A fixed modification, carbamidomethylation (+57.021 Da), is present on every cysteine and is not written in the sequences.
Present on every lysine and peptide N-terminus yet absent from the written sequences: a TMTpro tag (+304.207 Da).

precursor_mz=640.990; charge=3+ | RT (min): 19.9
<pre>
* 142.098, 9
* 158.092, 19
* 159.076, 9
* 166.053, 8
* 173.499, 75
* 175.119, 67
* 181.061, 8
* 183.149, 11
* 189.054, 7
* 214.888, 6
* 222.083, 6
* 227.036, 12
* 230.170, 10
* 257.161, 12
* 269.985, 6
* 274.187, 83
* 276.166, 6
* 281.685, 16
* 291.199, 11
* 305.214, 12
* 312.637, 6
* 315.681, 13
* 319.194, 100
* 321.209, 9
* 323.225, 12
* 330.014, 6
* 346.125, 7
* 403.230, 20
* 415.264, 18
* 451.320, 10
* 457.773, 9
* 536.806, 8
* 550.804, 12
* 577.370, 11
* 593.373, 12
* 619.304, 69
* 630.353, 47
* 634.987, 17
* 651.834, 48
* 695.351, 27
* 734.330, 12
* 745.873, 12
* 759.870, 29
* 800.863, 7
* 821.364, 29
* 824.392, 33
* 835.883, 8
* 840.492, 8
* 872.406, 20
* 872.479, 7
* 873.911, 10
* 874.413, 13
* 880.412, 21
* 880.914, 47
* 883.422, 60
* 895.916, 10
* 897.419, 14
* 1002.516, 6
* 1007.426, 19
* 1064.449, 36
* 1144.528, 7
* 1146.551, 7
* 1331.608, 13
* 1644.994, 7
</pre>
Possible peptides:
  REGPIGGESDSEEVR | 99%
Cleavages seen: 10 of 14; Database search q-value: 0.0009; Protein match: MTCL family member 3 (Mtcl3, A0ABK0L8H3); Location: 770-784; Organism: Rattus norvegicus; Precursor neutral mass: 1919.948 Da
What each peak is: y_1 (175.119) | y_2 (274.187) | y_3 (403.230) | y_5 (619.304) | y_6 (734.330) | y_7 (821.364) | y_9 (1007.426) | y_10 (1064.449) | y_13 (1331.608) | b_6 2+ (457.773) | b_8 2+ (550.804) | b_10 2+ (651.834) | b_11 2+ (695.351) | b_12 2+ (759.870) | b_13 2+ (824.392) | y_1-NH3 (158.092) | y_2-NH3 (257.161) | b_3-NH3 (630.353) | b_3-NH3 2+ (315.681) | b_5-NH3 (840.492) | parent-H2O 3+ (634.987) | internal SEE (346.125) | intact tag (305.214)

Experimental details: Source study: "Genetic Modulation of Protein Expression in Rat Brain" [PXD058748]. The sample was sourced from Rattus norvegicus. Experimental condition: material: whole brain. Protease used: trypsin. Tandem mass spectra were obtained on Orbitrap Fusion by means of HCD fragmentation.